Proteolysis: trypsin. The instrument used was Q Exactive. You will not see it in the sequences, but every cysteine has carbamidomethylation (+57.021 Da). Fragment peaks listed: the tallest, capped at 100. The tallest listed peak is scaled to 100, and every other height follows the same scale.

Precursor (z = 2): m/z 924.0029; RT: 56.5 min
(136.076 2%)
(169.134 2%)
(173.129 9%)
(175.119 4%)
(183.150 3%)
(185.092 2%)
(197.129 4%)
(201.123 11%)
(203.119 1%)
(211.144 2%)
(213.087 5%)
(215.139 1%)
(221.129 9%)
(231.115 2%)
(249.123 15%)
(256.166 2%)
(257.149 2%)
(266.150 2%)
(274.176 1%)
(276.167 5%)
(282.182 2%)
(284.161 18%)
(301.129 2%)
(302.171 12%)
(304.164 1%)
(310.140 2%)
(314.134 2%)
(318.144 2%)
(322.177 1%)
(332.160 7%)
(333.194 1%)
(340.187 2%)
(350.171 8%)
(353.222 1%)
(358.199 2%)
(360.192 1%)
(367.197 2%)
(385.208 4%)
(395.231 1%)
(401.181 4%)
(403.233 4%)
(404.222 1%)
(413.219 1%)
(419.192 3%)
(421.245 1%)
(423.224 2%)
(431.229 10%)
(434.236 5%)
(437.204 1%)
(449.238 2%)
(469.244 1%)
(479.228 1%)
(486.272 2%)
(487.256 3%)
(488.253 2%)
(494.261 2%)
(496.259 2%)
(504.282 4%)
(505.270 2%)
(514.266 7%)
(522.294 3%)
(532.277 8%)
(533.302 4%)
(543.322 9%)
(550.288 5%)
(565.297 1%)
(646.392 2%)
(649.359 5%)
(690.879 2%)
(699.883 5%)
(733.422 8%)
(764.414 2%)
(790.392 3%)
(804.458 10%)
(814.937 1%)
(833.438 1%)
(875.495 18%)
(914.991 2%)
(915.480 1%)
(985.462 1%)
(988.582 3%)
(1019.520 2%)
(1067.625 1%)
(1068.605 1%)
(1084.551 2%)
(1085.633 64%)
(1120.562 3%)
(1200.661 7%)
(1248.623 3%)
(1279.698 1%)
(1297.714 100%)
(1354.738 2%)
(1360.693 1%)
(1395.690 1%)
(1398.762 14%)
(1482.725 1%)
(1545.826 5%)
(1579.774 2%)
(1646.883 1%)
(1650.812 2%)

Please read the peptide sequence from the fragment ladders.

Given a precursor m/z of 924.0029 and a charge of 2+, the neutral mass equals 1845.991 Da.

y ladder (C-terminus first), start = water + proton (19.018):
y1 175.119: +156.101 = R
y 434.236: +259.117 = maybe C(+57.02) + V, or K + M, or M + Q; order not shown
y 533.302: +99.066 = V
y 646.392: +113.090 = L/I
y 733.422: +87.030 = S
y 804.458: +71.036 = A
y 875.495: +71.037 = A
y 988.582: +113.087 = L/I
y 1085.633: +97.051 = P
y 1200.661: +115.028 = D
y 1297.714: +97.053 = P
y 1398.762: +101.048 = T
y 1545.826: +147.064 = F
y 1646.883: +101.057 = T
Delta (MH+ - last y): 200.12 = maybe L/I + S, or T + V; order not shown

b ladder as read from the N-terminus, with a proton (1.007) as the base:
b2 201.123: +200.116 = maybe L/I + S, or T + V; order not shown
b3 302.171: +101.048 = T
b4 449.238: +147.067 = F
b5 550.288: +101.050 = T

Partial sequence: [200.116 Da]TFTPDPLAASLV[259.117 Da]R. I and L are not distinguished.

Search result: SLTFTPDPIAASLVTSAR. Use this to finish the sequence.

- SL: calculated 200.116, observed 200.116
- TSA: calculated 259.117, observed 259.117
Total: 1845.984 Da calculated, 1845.991 Da from the precursor.

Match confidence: near certain
Peaks accounted for: [(173.129, "a2"), (175.119, "y1"), (183.150, "PI-CO internal"), (185.092, "PD-CO internal"), (197.129, "LT-H2O internal"), (201.123, "b2"), (211.144, "PI internal"), (213.087, "PD internal"), (215.139, "LT internal"), (221.129, "TF-CO internal"), (231.115, "TF-H2O internal"), (249.123, "TF internal"), (256.166, "IAA internal"), (274.176, "a3"), (282.182, "PIA internal"), (284.161, "b3-H2O"), (302.171, "b3"), (310.140, "PDP internal"), (314.134, "TPD internal"), (332.160, "TFT-H2O internal"), (350.171, "TFT internal"), (353.222, "PIAA internal"), (421.245, "a4"), (423.224, "PDPI internal"), (431.229, "b4-H2O"), (434.236, "y4"), (449.238, "b4"), (494.261, "PDPIA internal"), (522.294, "a5"), (532.277, "b5-H2O"), (533.302, "y5"), (543.322, "y11^2"), (550.288, "b5"), (565.297, "PDPIAA internal"), (646.392, "y6"), (649.359, "y13^2"), (690.879, "y14-H2O^2"), (699.883, "y14^2"), (733.422, "y7"), (764.414, "y15-H2O^2"), (804.458, "y8"), (814.937, "y16-H2O^2"), (875.495, "y9"), (914.991, "p-H2O^2"), (915.480, "p-NH3^2"), (988.582, "y10"), (1067.625, "y11-H2O"), (1068.605, "y11-NH3"), (1085.633, "y11"), (1200.661, "y12"), (1279.698, "y13-H2O"), (1297.714, "y13"), (1398.762, "y14"), (1545.826, "y15"), (1646.883, "y16")]